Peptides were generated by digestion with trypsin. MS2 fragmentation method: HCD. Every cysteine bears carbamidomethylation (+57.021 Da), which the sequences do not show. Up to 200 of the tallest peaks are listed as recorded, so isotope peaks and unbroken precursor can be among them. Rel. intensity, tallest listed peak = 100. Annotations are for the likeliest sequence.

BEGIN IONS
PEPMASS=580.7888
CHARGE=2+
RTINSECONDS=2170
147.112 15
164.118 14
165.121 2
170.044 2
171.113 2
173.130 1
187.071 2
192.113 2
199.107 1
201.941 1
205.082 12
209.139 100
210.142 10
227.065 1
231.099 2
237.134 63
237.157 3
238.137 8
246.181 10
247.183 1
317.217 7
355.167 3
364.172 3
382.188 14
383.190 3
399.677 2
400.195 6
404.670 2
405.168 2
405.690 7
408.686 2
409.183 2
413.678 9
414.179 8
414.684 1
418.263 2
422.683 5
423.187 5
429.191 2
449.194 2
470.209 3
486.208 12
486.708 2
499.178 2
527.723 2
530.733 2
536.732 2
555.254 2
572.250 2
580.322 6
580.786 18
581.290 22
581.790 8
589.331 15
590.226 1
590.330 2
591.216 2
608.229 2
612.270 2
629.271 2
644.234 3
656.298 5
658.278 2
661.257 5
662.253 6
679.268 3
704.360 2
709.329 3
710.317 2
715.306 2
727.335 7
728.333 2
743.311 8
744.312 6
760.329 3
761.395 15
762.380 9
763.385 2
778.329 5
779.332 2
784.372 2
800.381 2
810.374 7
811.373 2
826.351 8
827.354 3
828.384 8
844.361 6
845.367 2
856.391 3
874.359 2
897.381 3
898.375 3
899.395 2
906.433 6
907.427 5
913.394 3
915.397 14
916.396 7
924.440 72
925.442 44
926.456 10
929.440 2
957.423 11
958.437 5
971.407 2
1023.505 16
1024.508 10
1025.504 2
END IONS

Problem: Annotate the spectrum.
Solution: 147.112 = y1; 246.181 = y2; 317.217 = y3; 418.263 = y4; 589.331 = y6; 704.360 = y7; 924.440 = y9; 1023.505 = y10; 237.134 = b2; 400.195 = b3; 572.250 = b5; 629.271 = b6; 743.311 = b7; 844.361 = b8; 422.683 = b8++; 915.397 = b9; 906.433 = y9-H2O; 382.188 = b3-H2O; 826.351 = b8-H2O; 413.678 = b8-H2O++; 897.381 = b9-H2O; 449.194 = b9-H2O++; 209.139 = a2; 580.786 = p++; 171.113 = int AV; 210.142 = a2 M+1; 238.137 = b2 M+1; 247.183 = y2 M+1; 383.190 = b3-H2O M+1; 414.179 = b8-H2O++ M+1; 414.684 = b8-H2O++ M+2; 423.187 = b8++ M+1; 581.290 = p++ M+1; 581.790 = p++ M+2; 590.330 = y6 M+1; 744.312 = b7 M+1; 827.354 = b8-H2O M+1; 845.367 = b8 M+1; 916.396 = b9 M+1; 925.442 = y9 M+1; 1024.508 = y10 M+1; 1025.504 = y10 M+2

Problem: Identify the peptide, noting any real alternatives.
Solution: HVYGDGNTAVK (confidence 99%)

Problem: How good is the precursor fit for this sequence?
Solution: We calculate m/z 580.7884, so the error is +0.7 ppm.

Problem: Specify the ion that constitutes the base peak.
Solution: The annotation at m/z 209.139 is a2, which stands for the first 2 residues (HV), charge 1+, minus CO.

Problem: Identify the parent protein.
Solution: Putative UDP-N-acetylglucosamine-2-epimerase NeuC (neuC, Q6MMF3, Bdellovibrio bacteriovorus), residues 355 to 365.

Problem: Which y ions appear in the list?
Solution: y1, y2, y3, y4, y6, y7, y9 and y10.